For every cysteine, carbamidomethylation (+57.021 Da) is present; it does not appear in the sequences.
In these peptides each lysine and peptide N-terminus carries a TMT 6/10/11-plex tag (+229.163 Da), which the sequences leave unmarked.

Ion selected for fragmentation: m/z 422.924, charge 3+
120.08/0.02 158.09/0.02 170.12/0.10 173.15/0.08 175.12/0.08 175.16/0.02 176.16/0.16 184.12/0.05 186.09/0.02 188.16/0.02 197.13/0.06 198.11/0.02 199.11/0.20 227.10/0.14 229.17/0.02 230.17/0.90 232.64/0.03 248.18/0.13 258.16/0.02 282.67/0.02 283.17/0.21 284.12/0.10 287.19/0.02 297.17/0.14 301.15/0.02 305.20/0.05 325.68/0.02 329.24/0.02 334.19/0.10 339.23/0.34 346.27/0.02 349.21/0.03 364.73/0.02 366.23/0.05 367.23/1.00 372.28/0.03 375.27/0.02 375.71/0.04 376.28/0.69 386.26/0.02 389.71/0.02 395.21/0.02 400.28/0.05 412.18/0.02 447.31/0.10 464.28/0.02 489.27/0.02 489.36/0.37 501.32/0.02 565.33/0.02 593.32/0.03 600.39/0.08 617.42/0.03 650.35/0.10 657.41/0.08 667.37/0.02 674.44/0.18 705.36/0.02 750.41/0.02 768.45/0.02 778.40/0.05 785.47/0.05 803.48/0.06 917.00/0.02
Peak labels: 376.28 (y1), 489.36 (y2), 617.42 (y3), 674.44 (y4), 803.48 (y5), 367.23 (b1), 184.12 (b1^2+), 464.28 (b2), 232.64 (b2^2+), 593.32 (b3), 297.17 (b3^2+), 650.35 (b4), 325.68 (b4^2+), 778.40 (b5), 389.71 (b5^2+), 600.39 (y3-17), 657.41 (y4-17), 785.47 (y5-18), 339.23 (a1), 565.33 (a3), 750.41 (a5), 158.09 (internal GQ-28), 186.09 (internal GQ), 199.11 (internal PE-28), 227.10 (internal PE), 284.12 (internal PEG), 412.18 (internal PEGQ), 230.17 (tag ion)
Suggested sequence: HPEGQLK
Confidence: fairly high, 95%
Alternatives: nothing close
PTMs: only the fixed ones
Formula: C51[13C]8H97N13[15N]2O15
Monoisotopic mass: 1265.7498 Da
Intensity explained: 74%
Bonds covered: 6 of 6
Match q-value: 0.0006
Termini: one end was not made by the enzyme
Order taken from the database: none

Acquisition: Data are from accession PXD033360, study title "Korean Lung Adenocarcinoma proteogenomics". Sample organism: Homo sapiens. Conditions of this sample: material: lung tissue; clinical group: never-smoker lung adenocarcinoma without EGFR or ALK alteration; extract: tryptic peptides, high-pH reversed-phase fraction, global proteome; fraction: 14. Proteins were proteolysed with trypsin. Note that the data were acquired on Q Exactive with HCD fragmentation.